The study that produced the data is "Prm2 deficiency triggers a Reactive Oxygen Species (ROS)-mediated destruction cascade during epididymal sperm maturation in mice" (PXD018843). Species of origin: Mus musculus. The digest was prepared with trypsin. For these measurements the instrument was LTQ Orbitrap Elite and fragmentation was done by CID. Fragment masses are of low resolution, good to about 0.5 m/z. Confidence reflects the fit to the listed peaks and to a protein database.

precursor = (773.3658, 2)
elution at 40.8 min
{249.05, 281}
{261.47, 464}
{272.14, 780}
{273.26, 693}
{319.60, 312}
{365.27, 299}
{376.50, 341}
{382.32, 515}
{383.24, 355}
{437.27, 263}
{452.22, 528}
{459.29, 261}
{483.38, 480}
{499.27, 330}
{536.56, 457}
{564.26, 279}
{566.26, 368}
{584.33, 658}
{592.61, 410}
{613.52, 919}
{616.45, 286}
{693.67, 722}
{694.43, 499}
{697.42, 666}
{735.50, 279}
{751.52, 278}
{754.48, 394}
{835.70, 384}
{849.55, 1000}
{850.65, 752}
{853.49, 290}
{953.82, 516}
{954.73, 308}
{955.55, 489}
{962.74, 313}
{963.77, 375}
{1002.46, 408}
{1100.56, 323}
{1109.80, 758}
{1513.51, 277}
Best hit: NLHNITGVLM[Oxidation]TDSD (0.85)
Calculated monoisotopic mass: 1544.7141 Da
Error: +1.9 ppm
Share of listed intensity explained: 31%
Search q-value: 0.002
Termini: one end was not made by the enzyme
Order taken from the database: N1-H3, N4-I5, G7-V8, T11-D14
Fragment annotation: 365.27: b3 | 437.27: y4 | 564.26: a5 | 584.33: y5 | 592.61: b5 | 693.67: b6 | 697.42: y6 | 849.55: b8 | 853.49: y8 | 962.74: b9 | 1109.80: b10